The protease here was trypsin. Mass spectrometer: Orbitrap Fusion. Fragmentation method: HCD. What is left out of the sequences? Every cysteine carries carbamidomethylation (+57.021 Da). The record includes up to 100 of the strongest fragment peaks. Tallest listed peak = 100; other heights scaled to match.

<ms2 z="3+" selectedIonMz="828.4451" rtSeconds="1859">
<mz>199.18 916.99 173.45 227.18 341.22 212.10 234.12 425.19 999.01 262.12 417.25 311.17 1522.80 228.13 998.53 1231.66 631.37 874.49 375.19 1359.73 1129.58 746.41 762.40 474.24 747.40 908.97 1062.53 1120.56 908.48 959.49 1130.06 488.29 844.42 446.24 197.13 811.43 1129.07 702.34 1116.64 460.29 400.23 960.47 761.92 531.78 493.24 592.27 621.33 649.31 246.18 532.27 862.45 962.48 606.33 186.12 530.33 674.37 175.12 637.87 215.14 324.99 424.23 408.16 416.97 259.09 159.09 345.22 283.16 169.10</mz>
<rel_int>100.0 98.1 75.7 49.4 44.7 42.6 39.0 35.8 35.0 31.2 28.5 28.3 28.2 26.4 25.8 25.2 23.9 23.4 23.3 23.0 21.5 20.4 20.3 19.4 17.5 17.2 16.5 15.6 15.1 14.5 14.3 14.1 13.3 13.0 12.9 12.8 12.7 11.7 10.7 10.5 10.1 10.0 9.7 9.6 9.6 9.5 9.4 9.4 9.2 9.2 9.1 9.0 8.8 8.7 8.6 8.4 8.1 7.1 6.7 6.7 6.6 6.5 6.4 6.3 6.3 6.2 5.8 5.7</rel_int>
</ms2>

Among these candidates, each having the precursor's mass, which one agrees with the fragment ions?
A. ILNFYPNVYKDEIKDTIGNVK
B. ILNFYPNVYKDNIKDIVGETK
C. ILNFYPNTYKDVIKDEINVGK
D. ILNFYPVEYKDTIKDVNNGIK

(A)
Looking at matched b and y ions, we get 19 for A, 13 for B, 10 for C and 6 for D.

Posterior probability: 99%
Fragment annotation: {"y2": 246.18, "y4": 417.25, "y5": 530.33, "y6": 631.37, "y7": 746.41, "y8": 874.49, "y10": 1116.64, "y11": 1231.66, "y12": 1359.73, "y13": 1522.80, "y13 2+": 761.92, "y14 2+": 811.43, "y16 2+": 916.99, "y17 2+": 998.53, "y19 2+": 1129.07, "b2": 227.18, "b3": 341.22, "b4": 488.29, "b7": 862.45, "y4-NH3": 400.23, "y16-NH3 2+": 908.48, "y19-NH3 2+": 1120.56, "a2": 199.18, "internal TI-H2O": 197.13, "internal PN": 212.10, "internal TI": 215.14, "internal LN": 228.13, "internal NF-CO": 234.12, "internal NF": 262.12, "internal NFY": 425.19, "y19 2+ isotope": 1129.58}